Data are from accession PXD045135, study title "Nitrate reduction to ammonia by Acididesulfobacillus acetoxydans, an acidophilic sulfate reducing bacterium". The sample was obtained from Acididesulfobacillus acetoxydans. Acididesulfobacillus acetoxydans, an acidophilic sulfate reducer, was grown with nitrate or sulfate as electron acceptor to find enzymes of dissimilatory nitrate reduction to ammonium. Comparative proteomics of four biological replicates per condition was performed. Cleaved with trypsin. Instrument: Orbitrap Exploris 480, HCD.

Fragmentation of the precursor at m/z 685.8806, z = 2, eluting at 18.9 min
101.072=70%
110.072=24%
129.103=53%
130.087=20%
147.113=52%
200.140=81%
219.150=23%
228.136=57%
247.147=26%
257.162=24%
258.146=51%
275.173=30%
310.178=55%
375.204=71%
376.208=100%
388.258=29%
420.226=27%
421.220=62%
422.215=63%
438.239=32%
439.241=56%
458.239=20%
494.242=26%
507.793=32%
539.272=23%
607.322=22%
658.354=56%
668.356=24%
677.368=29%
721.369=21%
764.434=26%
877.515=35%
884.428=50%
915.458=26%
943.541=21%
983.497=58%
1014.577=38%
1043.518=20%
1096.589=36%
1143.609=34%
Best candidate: NLEHLNYVIQK
Match confidence: 99%
Calculated monoisotopic mass: 1369.7354 Da | Precursor error: +8.2 ppm | Share of listed intensity explained: 56% | Backbone bonds with an ion: 9 of 10 | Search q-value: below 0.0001 | Source protein: GTP diphosphokinase (DEACI_2374, A0A8S0XXG4) | Organism: Acididesulfobacillus acetoxydans | Precursor neutral mass: 1369.747 Da | Residues whose order the peaks leave open: N1-L2
Fragment matches: 200.140 a(2), 101.072 imm Q, 983.497 b(8), 228.136 b(2), 129.103 y(1)-H2O, 147.113 y(1), 258.146 y(2)-NH3, 884.428 b(7), 1014.577 y(8), 1096.589 b(9), 877.515 y(7), 1143.609 y(9), 507.793 y(8)++, 275.173 y(2), 677.368 precursor-NH3++, 388.258 y(3), 494.242 b(4), 764.434 y(6), 110.072 imm H, 257.162 y(2)-H2O, 607.322 b(5), 721.369 b(6), 130.087 y(1)-NH3